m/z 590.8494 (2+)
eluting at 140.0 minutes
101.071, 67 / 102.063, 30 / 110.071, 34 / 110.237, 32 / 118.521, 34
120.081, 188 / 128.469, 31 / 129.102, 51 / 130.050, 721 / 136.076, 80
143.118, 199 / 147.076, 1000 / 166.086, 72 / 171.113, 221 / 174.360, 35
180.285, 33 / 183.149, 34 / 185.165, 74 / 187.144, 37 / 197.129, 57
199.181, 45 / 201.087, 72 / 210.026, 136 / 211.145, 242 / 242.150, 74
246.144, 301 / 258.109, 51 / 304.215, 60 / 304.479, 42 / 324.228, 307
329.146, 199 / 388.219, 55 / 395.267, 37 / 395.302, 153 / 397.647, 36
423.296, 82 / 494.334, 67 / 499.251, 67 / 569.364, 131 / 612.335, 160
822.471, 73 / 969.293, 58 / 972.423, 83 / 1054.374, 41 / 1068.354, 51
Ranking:
#1 AVAEQIPLLVQ	almost certain, 99%
Modifications: none
Theoretical neutral mass: 1179.6863 Da
Explained intensity: 71%
Cleavages seen: 7 of 10
Protein match: Talin-1 (TLN1, Q9Y490)
Position in protein: 958-968
Precursor neutral mass: 1179.684 Da
Annotation: 147.076 y1+, 130.050 y1-NH3+, 324.228 int(IPL), 246.144 y2+, 211.145 int(IP), 171.113 b2+, 329.146 int(AEQ), 143.118 a2+, 612.335 b6+, 569.364 y5+, 423.296 int(PLLV), 242.150 b3+, 822.471 b8+, 201.087 int(AE), 101.071 imm. Q, 499.251 b5+, 258.109 int(EQ), 183.149 int(IP-CO)

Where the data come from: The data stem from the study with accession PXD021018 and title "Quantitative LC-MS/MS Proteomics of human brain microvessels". Taxon: Homo sapiens. Label-free quantitative proteomics of microvessels isolated from human brain samples to measure drug-metabolizing enzymes, transporters and other proteins for use in physiologically based pharmacokinetic models. The samples are individual donor brains. Experimental condition: material: brain microvessels; extract: tryptic peptides (FASP). Protease for the digest: trypsin. Run on Q Exactive HF, fragmented with HCD.